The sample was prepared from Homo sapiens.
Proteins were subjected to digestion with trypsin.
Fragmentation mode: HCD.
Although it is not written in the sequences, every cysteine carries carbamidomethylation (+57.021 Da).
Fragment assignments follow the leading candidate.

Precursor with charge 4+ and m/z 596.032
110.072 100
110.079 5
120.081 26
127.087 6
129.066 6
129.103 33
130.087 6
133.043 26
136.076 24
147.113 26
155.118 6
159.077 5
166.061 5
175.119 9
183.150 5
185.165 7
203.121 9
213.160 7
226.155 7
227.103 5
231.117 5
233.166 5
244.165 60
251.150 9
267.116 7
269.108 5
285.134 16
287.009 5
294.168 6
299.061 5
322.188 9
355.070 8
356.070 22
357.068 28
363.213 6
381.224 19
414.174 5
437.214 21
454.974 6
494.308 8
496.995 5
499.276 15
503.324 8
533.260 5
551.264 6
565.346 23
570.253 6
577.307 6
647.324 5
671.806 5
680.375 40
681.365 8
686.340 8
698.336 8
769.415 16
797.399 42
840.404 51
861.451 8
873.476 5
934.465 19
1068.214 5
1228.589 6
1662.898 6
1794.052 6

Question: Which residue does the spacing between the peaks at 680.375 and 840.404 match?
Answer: Taking the difference yields 160.029, in agreement with cysteine (C) with carbamidomethylation, residue mass 160.031.

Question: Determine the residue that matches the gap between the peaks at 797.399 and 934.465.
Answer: Taking the difference yields 137.066, in agreement with histidine (H), residue mass 137.059.

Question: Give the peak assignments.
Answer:
  147.113 y1 +K
  244.165 y2 +P
  381.224 y3 +H
  494.308 y4 +L
  565.346 y5 +A
  680.375 y6 +D
  840.404 y7 +C
  294.168 b2 +RH
  551.264 b4 +QE
  698.336 b5 +F
  797.399 b6 +V
  934.465 b7 +H
  533.260 b8²⁺ +M
  671.806 b10²⁺ +YN
  129.103 y1-H2O
  130.087 y1-NH3
  226.155 y2-H2O
  363.213 y3-H2O
  769.415 a6
  251.150 int. LH
  269.108 int. HM
  322.188 int. ALH
  437.214 int. DALH
  110.072 imm. H
  120.081 imm. F
  133.043 imm. C(cam)
  136.076 imm. Y

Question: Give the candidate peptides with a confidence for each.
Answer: RHQEFVHMYNAQCDALHPK - 99%

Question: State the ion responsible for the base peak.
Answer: The identity of the m/z 110.072 peak is imm. H: the immonium ion of histidine.

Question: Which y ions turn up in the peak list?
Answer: y1, y2, y3, y4, y5, y6 and y7.

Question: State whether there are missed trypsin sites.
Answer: Yes, 1; the enzyme did not cut after R1.